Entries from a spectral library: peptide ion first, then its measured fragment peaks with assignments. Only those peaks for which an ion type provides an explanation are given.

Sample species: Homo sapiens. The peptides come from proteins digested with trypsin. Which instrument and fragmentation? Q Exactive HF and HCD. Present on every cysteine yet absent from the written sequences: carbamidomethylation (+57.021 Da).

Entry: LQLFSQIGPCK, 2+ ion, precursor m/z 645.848
120.081,100[immonium F] 129.102,30[y1-H2O] 130.086,10[y1-NH3] 147.113,17[y1] 214.155,14[a2]
225.123,18[b2-NH3] 242.150,56[b2] 348.188,9[internal LFS] 355.234,10[b3] 404.195,19[y3]
461.218,32[y4] 789.390,26[y7] 936.459,23[y8] 1049.538,27[y9]
Confidence: almost certain, 99%

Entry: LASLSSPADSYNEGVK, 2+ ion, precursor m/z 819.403
129.102,12[y1-H2O] 136.076,15[immonium Y] 147.113,15[y1] 157.134,16[a2] 173.129,25[internal SL-CO]
185.128,28[b2] 201.124,21[internal SL] 254.149,39[b3-H2O] 256.130,17[internal SPA] 270.145,16[internal SLS-H2O]
272.161,36[b3] 284.124,10[internal PAD] 288.156,11[internal SLS] 367.234,12[b4-H2O] 540.255,16[y10²⁺]
541.298,8[b6-H2O] 796.383,29[y7] 911.410,16[y8] 982.444,14[y9] 1079.501,100[y10]
1166.534,30[y11] 1253.563,46[y12]
Confidence: almost certain, 99%

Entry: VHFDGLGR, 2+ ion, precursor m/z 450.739
120.081,28[immonium F] 158.092,5[y1-NH3] 175.119,17[y1] 209.139,23[a2] 215.114,6[y2-NH3]
237.134,52[b2] 320.123,6[internal FDG] 384.203,4[b3] 401.203,53[y7²⁺] 402.245,51[y4]
517.273,28[y5] 647.318,4[y6-NH3] 664.341,100[y6] 801.403,3[y7]
Confidence: almost certain, 99%